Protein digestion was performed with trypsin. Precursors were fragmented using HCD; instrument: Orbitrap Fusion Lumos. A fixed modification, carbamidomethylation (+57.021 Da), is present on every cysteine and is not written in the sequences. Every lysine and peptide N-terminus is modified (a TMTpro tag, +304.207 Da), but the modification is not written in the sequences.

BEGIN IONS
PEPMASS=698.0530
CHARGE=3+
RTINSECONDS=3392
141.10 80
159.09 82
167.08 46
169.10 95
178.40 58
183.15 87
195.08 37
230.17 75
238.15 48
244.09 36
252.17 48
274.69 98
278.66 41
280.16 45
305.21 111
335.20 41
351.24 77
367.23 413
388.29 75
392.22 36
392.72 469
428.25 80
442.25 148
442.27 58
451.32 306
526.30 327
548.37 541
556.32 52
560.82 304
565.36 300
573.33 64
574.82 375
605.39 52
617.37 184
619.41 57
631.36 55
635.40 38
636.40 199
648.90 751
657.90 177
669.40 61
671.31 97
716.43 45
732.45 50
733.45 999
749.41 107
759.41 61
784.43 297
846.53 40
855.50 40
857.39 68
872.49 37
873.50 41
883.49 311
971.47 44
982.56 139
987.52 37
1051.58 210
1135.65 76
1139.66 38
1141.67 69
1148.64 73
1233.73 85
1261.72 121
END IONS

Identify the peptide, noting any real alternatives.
{"HNLDVVS(ph)PIPANK": "high, 99%"}

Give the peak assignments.
733.45 y_4; 392.72 b_4 2+; 367.23 y_4 2+; 574.82 b_8-H3PO4 2+; 526.30 b_7-H3PO4 2+; 883.49 b_5; 451.32 y_1; 565.36 y_2; 784.43 b_4; 1051.58 b_7-H3PO4; 636.40 y_3; 442.25 b_5 2+; 982.56 b_6; 1261.72 b_9-H3PO4; 305.21 whole tag; 169.10 PA internal; 141.10 PA-CO internal; 1148.64 b_8-H3PO4; 669.40 b_3; 442.27 b_1; 631.36 b_9-H3PO4 2+; 556.32 b_2; 716.43 y_4-NH3; 335.20 b_3 2+; 278.66 b_2 2+; 846.53 y_5; 855.50 a_5

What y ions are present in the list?
y1, y2, y3, y4 and y5.

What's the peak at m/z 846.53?
The ion at m/z 846.53 is y_5, corresponding to the last 5 residues (IPANK), charge 1+.